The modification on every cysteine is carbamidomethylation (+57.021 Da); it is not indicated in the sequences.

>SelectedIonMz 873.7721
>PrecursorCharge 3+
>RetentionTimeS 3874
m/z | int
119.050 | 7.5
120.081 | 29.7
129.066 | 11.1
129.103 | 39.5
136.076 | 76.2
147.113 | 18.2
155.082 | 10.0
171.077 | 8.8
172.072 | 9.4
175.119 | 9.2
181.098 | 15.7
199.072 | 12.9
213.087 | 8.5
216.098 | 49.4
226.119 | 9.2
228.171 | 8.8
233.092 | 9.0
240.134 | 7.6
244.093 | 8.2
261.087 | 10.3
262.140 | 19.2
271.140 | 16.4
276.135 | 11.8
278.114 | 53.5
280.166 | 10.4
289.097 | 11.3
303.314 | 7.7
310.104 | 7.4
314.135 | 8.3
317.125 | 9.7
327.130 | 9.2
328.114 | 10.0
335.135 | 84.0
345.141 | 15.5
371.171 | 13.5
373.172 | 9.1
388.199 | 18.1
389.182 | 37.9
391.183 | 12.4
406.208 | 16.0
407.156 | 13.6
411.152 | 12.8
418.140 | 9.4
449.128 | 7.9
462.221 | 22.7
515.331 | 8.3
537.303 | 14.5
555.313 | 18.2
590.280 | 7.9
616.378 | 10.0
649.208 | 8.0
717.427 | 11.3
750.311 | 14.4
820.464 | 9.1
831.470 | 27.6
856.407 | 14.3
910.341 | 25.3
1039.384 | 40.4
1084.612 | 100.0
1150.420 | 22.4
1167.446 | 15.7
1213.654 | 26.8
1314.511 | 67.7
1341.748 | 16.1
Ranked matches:
1. TNETEYQDPTVKEPGVNTTLQVR - 0.90
PTMs: none
Molecular formula: C111H179N31O42
Theoretical neutral mass: 2618.2824 Da
Matched intensity: 35%
Cleavages seen: 10 of 22
Protein match: Calcium uptake protein 2, mitochondrial (Micu2, Q8CD10)
Location: 212-234
Precursor neutral mass: 2618.294 Da
Order not fixed by the main ion series: T1-N2, T4-V11, P14-V16, L20-V22
Fragment annotation:
- 175.119: y1+
- 515.331: y4+
- 616.378: y5+
- 717.427: y6+
- 831.470: y7+
- 1084.612: y10+
- 1213.654: y11+
- 1341.748: y12+
- 216.098: b2+
- 345.141: b3+
- 199.072: b2-NH3+
- 327.130: b3-H2O+
- 328.114: b3-NH3+
- 271.140: internal GVN
- 314.135: internal DPT
- 407.156: internal YQD
- 555.313: internal PTVKE
- 136.076: imm. Y
Probably co-isolated: YNGVFQECCQAEDK, charge 2, m/z 874.36; its peaks: y1+ 147.113, y2+ 262.140, b2+ 278.114, b3+ 335.135, y3+ 391.183, y4+ 462.221, y5+ 590.280, y6+ 750.311, y7+ 910.341, y8+ 1039.384, y9+ 1167.446, y10+ 1314.511

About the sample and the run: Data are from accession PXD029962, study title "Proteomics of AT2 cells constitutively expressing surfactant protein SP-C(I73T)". This sample is of Mus musculus origin. The proteins were cleaved with trypsin. Mass spectrometer: Q Exactive HF. Fragmentation method: HCD.